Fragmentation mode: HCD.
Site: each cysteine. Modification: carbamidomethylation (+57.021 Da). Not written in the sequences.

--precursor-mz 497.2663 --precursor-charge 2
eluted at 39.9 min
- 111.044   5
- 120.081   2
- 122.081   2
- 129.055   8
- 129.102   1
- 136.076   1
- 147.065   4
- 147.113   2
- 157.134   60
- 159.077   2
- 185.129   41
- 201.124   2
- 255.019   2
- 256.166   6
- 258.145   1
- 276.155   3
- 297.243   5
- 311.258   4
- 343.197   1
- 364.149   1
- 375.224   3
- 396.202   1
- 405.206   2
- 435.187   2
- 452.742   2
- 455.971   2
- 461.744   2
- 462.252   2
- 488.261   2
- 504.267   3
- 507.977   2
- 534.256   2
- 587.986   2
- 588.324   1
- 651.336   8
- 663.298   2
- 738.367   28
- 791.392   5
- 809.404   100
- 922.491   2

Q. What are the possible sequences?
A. ALASFEVEK
ID confidence: 99%

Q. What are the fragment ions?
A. 147.113 y1 +K, 276.155 y2 +E, 375.224 y3 +V, 504.267 y4 +E, 651.336 y5 +F, 738.367 y6 +S, 809.404 y7 +A, 405.206 y7++, 922.491 y8 +L, 461.744 y8++, 185.129 b2 +AL, 256.166 b3 +A, 343.197 b4 +S, 129.102 y1-H2O, 258.145 y2-H2O, 791.392 y7-H2O, 396.202 y7-H2O++, 452.742 y8-H2O++, 157.134 a2, 488.261 precursor-H2O++, 159.077 int. AS, 364.149 int. SFE, 435.187 int. ASFE, 120.081 immonium F

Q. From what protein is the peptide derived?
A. Protein LZIC (LZIC, Q8WZA0), residues 179 to 187.